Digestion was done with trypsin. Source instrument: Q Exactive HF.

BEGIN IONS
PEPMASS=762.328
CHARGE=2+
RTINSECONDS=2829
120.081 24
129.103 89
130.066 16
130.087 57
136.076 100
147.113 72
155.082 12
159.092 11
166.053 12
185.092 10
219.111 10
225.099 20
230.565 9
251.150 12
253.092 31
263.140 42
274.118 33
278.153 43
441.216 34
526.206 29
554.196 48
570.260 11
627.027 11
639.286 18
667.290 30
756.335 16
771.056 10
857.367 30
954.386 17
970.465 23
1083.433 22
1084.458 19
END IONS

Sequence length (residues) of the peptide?
A total of 12 residues.

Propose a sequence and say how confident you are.
* DWDHLTGEEYMK 99%

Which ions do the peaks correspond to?
immonium Y 136.076, y1-H2O 129.103, y1 147.113, y1-NH3 130.087, b4 554.196, y2 278.153, y3 441.216, a2 274.118, int. DH 253.092, b5 667.290, y7 857.367, a4 526.206, y8 970.465, b9 1083.433, int. DH-CO 225.099, a5 639.286, b8 954.386, y6 756.335, int. HL 251.150, y4 570.260, immonium W 159.092

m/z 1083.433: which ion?
Ion: b9. m/z: 1083.433. Corresponds to the first 9 residues (DWDHLTGEE), charge 1+.

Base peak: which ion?
The m/z 136.076 peak is immonium Y, meaning the immonium ion of tyrosine.